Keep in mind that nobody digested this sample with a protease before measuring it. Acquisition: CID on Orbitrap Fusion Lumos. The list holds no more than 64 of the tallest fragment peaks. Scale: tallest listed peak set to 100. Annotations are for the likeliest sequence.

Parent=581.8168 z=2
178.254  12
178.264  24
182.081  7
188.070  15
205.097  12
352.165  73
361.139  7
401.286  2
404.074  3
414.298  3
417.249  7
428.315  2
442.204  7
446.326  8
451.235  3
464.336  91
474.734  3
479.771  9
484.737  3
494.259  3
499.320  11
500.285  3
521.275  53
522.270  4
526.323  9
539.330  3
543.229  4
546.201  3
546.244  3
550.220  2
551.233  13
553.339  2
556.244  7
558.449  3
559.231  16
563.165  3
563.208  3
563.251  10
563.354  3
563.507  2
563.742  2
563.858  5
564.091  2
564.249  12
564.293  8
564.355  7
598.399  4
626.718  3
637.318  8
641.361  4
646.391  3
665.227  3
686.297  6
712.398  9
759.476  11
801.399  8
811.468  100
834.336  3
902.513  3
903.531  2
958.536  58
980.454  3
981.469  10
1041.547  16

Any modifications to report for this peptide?
Modifications to report: none.

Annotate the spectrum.
205.097 = y1, 352.165 = y2, 451.235 = y3, 522.270 = y4, 641.361 = b5, 712.398 = b6, 811.468 = b7, 958.536 = b8, 479.771 = b8++

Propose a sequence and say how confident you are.
1. RELELAVFW (prob. 98%)

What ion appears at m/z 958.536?
Ion b8 is the peak at m/z 958.536: the first 8 residues (RELELAVF), charge 1+.

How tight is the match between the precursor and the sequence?
m/z (calc) = 581.8164; error = +0.7 ppm.